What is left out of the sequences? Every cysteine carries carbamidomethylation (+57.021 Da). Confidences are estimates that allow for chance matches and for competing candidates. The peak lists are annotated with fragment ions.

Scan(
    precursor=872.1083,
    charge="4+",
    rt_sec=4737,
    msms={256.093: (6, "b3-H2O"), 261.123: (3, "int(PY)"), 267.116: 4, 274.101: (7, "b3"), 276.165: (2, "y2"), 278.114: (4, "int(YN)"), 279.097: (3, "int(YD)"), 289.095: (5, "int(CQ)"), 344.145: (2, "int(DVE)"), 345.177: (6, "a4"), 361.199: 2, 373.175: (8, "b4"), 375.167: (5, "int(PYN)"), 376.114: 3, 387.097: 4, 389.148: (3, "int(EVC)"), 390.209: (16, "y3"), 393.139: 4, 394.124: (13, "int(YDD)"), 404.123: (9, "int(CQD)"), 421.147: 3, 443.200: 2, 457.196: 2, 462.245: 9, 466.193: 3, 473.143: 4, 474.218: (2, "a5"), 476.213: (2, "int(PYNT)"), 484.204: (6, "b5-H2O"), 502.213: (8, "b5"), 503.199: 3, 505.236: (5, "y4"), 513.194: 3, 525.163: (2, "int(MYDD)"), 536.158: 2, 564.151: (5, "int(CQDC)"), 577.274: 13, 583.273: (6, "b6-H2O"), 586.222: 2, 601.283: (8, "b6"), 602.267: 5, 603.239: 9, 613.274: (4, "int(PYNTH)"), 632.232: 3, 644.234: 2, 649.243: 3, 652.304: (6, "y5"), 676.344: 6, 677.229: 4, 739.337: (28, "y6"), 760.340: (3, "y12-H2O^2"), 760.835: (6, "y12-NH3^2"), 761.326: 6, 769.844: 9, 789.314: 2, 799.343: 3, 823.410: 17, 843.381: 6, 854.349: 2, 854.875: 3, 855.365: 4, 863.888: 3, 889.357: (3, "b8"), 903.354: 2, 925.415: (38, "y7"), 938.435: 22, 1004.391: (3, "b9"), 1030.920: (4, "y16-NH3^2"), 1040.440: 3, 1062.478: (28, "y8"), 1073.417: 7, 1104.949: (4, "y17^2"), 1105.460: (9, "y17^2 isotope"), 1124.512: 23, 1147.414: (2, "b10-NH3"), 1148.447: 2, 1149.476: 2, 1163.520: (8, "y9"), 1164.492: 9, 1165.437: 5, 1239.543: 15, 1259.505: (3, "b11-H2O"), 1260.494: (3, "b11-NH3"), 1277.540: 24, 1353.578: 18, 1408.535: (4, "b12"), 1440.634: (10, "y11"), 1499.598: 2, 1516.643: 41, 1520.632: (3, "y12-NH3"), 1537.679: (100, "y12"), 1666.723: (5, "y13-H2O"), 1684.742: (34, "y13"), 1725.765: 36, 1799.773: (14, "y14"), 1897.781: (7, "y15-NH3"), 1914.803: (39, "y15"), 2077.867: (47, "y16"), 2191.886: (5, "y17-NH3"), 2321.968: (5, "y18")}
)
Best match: GTDVEVCQDCLMYDDFPYNTHWSFDNTR
Confidence: 0.99
Runners-up: none
Modifications: only the fixed ones
Molecular formula: C150H209N39O52S3
Monoisotopic mass: 3484.4071 Da
Precursor mass error: -0.9 ppm
Matched intensity: 61%
Observed mass: 3484.404 Da
Order taken from the database: G1-D3, C7-Q8, Y18-N19, T27-R28
Looks chimeric with: QVYNDWDFVDTWR, 2+, precursor 872.39. Ions: 361.20: y2, 462.25: y3, 577.27: y4, 676.34: y5, 823.41: y6, 938.44: y7, 1124.51: y8, 1239.54: y9, 1353.58: y10, 1516.64: y11

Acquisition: Source organism: Sordaria macrospora. Experimental condition: strain: R19027 (wild type); genotype: wild type; genome: PRJNA391581; material: mycelium; time: 7 days; medium: BMM liquid medium; method: trypsin digestion, pH 8. Protein cleavage by trypsin.